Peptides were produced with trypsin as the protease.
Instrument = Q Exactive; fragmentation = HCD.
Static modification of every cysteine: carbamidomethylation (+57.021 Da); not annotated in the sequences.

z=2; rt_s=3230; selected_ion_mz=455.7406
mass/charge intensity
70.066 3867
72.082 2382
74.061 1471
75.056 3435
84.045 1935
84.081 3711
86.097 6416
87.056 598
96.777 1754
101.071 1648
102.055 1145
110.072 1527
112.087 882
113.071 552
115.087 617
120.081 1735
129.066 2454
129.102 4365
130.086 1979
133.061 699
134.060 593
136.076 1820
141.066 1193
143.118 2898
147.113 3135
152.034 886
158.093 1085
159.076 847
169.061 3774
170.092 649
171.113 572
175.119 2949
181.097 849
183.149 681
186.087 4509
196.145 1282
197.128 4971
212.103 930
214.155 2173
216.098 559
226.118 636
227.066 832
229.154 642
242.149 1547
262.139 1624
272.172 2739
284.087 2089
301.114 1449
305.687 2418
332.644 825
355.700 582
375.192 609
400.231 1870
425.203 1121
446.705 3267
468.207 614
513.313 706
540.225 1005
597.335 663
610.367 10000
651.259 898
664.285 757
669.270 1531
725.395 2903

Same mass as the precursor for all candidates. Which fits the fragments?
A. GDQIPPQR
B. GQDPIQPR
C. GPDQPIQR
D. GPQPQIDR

Which one? B, GQDPIQPR. Matching the b and y ions to the spectrum gives 5 for A, 9 for B, 2 for C and 1 for D.

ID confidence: 99%
Peaks accounted for:
175.12,y1 +R
272.17,y2 +P
400.23,y3 +Q
513.31,y4 +I
610.37,y5 +P
305.69,y5²⁺
725.40,y6 +D
186.09,b2 +GQ
301.11,b3 +D
169.06,b2-NH3
284.09,b3-NH3
158.09,a2
70.07,immonium P
84.05,immonium Q-NH3
86.10,immonium L/I
101.07,immonium Q
112.09,immonium R-NH3